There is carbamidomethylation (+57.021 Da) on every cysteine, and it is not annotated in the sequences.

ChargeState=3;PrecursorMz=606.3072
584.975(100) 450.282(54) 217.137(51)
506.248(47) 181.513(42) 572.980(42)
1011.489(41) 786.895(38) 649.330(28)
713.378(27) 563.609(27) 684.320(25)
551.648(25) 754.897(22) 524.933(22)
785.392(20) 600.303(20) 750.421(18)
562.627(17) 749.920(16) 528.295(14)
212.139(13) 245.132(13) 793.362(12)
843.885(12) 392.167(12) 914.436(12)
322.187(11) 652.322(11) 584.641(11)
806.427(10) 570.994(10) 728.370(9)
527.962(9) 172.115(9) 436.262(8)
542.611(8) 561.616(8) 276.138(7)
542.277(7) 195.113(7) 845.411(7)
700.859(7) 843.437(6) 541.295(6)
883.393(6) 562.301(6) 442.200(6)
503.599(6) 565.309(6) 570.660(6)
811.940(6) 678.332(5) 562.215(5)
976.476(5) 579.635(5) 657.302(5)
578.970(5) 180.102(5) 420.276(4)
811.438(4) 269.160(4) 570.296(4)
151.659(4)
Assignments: 450.282 y3 +FRK | 565.309 y4 +D | 728.370 y5 +Y | 785.392 y6 +G | 914.436 y7 +E | 1011.489 y8 +P | 506.248 y8^2 | 570.296 y9^2 +K | 649.330 y11^2 +GT | 713.378 y12^2 +K | 786.895 y13^2 +M(ox) | 524.933 y13^3 | 843.437 y14^2 +L | 562.627 y14^3 | 245.132 b2 +ML | 392.167 b3 +M(ox) | 678.332 b6 +KGT | 806.427 b7 +K | 684.320 b12^2 | 754.897 y13-64^2 | 811.438 y14-64^2 | 217.137 a2 | 584.975 p-64^3 | 600.303 p-18^3 | 276.138 M(ox)K internal | 562.215 PEGYD internal | 811.940 y14-64^2 iso1
Proposed sequence: MLM(ox)KGTKPEGYDFRK
Certainty: 0.99
Modified residues: oxidation on M3 | Elemental formula: C80H129N21O23S2 | Monoisotopic mass: 1815.9012 Da | Precursor error: -0.8 ppm | Share of listed intensity explained: 60% | Bonds covered: 11 of 14 | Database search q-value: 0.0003 | Species: Chlamydomonas reinhardtii | Neutral mass: 1815.900 Da | Residues the ladder does not order: G5-T6, F13-K15

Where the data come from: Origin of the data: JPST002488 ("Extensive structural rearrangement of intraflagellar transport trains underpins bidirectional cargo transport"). The sample comes from Chlamydomonas reinhardtii. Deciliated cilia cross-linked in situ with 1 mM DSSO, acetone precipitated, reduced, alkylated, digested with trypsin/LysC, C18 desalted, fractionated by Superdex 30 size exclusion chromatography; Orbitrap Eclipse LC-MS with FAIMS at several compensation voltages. Experimental condition: strain: CC-4422 (dhc1b-3, mt+); genotype: dhc1b-3 temperature-sensitive dynein-2 heavy chain mutant; material: cilia; treatment: 34 °C for 10 hours, in situ DSSO cross-linking; medium: Tris-acetate-phosphate (TAP); extract: DSSO cross-linked peptides, size exclusion chromatography fraction; fraction: SEC B12. The digestion used trypsin. The instrument used was Orbitrap Eclipse.